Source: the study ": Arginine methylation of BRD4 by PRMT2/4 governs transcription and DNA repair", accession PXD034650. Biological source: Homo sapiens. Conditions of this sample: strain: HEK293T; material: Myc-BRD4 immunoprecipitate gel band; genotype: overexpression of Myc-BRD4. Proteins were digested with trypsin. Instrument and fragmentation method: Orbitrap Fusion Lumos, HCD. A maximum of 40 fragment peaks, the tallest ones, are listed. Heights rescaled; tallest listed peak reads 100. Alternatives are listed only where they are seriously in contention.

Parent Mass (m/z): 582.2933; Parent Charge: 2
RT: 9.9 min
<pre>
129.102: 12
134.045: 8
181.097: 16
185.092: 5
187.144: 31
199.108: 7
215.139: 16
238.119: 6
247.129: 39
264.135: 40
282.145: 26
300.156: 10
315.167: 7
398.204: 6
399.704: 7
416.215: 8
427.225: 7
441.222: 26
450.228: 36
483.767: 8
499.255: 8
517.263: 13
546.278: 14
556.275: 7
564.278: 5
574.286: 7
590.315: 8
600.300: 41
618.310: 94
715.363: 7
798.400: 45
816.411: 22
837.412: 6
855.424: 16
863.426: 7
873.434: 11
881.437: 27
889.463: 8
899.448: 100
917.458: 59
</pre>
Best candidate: KADTTTPTTID [0.99]
Molecular formula: C48H82N12O21
Monoisotopic mass: 1162.5717 Da
Error: +0.3 ppm
Explained intensity: 77%
Bonds covered: 8 of 10
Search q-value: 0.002
Termini: one end was not made by the enzyme
Order not shown by the fragments: K1-D3
What each peak is: 899.448 = b9-H2O; 618.310 = b6; 917.458 = b9; 798.400 = b8-H2O; 600.300 = b6-H2O; 247.129 = y2; 450.228 = b9-H2O++; 187.144 = int(TI-CO); 282.145 = int(TTP-H2O); 816.411 = b8; 181.097 = int(TP-H2O); 215.139 = int(TI); 546.278 = y5; 517.263 = b5; 300.156 = int(TTP); 889.463 = a9; 499.255 = b5-H2O; 590.315 = a6; 134.045 = y1; 416.215 = b4; 315.167 = b3; 715.363 = b7; 399.704 = b8-H2O++; 199.108 = int(TP); 398.204 = b4-H2O